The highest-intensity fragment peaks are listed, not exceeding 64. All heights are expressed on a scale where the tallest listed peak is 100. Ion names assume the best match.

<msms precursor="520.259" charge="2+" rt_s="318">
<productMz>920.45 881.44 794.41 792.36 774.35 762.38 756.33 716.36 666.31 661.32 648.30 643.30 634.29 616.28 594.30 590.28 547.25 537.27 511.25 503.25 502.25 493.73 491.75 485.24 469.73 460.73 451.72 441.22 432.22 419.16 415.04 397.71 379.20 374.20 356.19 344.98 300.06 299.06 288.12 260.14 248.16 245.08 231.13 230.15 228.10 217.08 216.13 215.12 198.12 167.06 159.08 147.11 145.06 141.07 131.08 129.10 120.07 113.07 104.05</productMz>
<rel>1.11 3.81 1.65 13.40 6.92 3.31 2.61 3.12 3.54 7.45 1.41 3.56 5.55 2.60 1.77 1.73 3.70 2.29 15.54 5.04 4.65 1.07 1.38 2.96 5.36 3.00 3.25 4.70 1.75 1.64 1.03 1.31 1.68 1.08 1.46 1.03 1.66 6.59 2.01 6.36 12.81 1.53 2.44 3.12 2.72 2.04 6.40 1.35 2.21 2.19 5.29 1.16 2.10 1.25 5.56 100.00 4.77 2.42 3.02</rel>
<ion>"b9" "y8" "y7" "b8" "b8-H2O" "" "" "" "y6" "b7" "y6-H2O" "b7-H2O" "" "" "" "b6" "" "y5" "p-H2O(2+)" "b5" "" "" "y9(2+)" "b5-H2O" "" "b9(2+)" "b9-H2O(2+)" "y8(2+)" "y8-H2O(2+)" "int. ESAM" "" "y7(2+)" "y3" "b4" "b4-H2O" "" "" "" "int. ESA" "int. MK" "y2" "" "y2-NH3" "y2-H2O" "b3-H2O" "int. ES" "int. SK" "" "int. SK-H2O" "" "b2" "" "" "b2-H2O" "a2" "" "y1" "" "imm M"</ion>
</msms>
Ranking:
- GTSKESAMKT	0.99
Mods: none
Share of listed intensity explained: 49%
Bonds covered: 9 of 9
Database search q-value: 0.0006
Organism: Mus musculus
Residues whose order the peaks leave open: none

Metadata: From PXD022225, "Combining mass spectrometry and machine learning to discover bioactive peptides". Sample: Mus musculus. The peptides were measured without protease digestion. Fragmented by HCD.